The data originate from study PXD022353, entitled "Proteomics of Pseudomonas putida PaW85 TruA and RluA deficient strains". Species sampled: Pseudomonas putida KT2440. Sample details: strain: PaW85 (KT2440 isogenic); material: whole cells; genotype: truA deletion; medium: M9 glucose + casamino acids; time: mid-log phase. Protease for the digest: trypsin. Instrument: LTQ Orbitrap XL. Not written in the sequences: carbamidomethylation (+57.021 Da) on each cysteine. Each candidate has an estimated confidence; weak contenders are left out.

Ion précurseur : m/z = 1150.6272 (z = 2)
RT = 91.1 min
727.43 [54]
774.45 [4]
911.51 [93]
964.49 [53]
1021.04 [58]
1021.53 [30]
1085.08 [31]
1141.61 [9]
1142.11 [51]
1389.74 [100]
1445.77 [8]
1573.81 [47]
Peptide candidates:
1) LKVYAGAAHPHTAQQPQELKI, probability 0.90
Modifications: none; Theoretical neutral mass: 2299.2437 Da; Precursor mass error: -1.7 ppm; Matched intensity: 100%; Backbone bonds with an ion: 7 of 20; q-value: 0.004; From protein: Large ribosomal subunit protein uL13 (rplM, Q88N97); Location: 122-142; Species: Pseudomonas putida; Precursor neutral mass: 2299.240 Da; Order taken from the database: L1-A8, P10-Q14, P16-E18
Fragment ions:
727.43  y6
1389.74  y12
774.45  b8
911.51  b9 +H
1445.77  b14
1573.81  b15 +Q
964.49  b18 2+ +PQE
1021.04  b19 2+ +L
1085.08  b20 2+ +K
1021.53  y19-NH3 2+
1141.61  p-H2O 2+
1142.11  p-NH3 2+